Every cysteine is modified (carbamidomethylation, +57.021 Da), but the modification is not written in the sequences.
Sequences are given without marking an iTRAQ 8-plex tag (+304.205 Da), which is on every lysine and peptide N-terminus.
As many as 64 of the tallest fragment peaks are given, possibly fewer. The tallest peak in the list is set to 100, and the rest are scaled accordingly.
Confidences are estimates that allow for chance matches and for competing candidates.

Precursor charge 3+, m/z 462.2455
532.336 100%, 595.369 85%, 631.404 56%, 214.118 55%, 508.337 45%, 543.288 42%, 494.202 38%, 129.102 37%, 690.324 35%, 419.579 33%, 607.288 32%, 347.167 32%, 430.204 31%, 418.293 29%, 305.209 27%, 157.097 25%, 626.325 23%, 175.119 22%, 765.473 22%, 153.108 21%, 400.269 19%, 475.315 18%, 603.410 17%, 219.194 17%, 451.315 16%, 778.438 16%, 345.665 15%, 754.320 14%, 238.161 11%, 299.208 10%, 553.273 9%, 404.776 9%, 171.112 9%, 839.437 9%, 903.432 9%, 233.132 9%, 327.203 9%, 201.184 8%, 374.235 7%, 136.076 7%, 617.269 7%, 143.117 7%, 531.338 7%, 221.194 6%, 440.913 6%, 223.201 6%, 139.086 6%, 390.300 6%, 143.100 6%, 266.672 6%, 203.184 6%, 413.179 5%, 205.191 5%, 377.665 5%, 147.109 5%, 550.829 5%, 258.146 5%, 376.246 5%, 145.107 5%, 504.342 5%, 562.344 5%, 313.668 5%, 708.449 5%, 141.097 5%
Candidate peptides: {"IGGVM[Oxidation]IM[Oxidation]GDR": "very strong, 99%"}
Chemical formula: C50[13C]7H101N16[15N]O18S2
Precursor error: -0.8 ppm
Share of listed intensity explained: 52%
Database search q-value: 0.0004
Neutral mass: 1383.715 Da
Fragment assignments: 175.119 = y1; 347.167 = y3; 494.202 = y4; 607.288 = y5; 754.320 = y6; 377.665 = y6++; 418.293 = b1; 475.315 = b2; 532.336 = b3; 631.404 = b4; 778.438 = b5; 430.204 = y4-CH4SO; 543.288 = y5-CH4SO; 690.324 = y6-CH4SO; 345.665 = y6-CH4SO++; 903.432 = y9-CH4SO; 390.300 = a1; 504.342 = a3; 603.410 = a4; 440.913 = precursor-CH4SO+++; 214.118 = internal GGV; 305.209 = cleaved tag

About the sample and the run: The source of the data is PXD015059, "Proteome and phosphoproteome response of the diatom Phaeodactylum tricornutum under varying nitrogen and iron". Taxon: Phaeodactylum tricornutum. Experimental condition: material: cells. Digestion: trypsin. The instrument used was LTQ Orbitrap Velos.